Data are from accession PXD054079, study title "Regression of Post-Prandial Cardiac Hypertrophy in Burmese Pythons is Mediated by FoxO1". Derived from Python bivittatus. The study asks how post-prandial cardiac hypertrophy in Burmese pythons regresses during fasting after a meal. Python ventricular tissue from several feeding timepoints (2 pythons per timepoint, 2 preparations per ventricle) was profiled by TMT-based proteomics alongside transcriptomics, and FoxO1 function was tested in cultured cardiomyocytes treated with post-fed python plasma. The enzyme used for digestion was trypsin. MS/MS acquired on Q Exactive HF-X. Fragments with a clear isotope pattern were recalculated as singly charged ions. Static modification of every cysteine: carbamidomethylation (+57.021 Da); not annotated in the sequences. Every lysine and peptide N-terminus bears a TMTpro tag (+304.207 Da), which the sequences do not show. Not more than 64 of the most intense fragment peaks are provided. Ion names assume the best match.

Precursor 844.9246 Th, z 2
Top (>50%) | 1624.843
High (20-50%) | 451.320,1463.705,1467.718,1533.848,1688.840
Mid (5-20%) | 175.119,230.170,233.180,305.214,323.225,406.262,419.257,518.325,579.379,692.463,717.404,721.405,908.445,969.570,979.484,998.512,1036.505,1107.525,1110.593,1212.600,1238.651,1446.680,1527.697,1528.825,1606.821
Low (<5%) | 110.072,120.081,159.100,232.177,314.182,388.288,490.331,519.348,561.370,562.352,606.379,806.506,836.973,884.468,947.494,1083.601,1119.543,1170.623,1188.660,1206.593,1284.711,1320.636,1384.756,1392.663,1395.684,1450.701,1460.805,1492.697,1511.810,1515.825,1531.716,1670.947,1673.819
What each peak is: 175.119 y1, 419.257 b1, 518.325 b2, 908.445 b5, 979.484 b6, 1036.505 b7, 717.404 y7-CH4SO, 947.494 y9-CH4SO, 1107.525 y10-CH4SO, 1206.593 y11-CH4SO, 1119.543 b8-CH4SO, 490.331 a2, 1688.840 parent, 120.081 immonium F, 305.214 tag ion
Possible sequences:
1. NVCTEAGM[Oxidation]FAIR (90%)
Molecular formula: C65[13C]7H118N18[15N]2O22S2; Matched intensity: 19%; Backbone bonds with an ion: 6 of 11; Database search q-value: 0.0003; Organism: Python bivittatus; Stretches of unproven order: C3-E5, M8-I11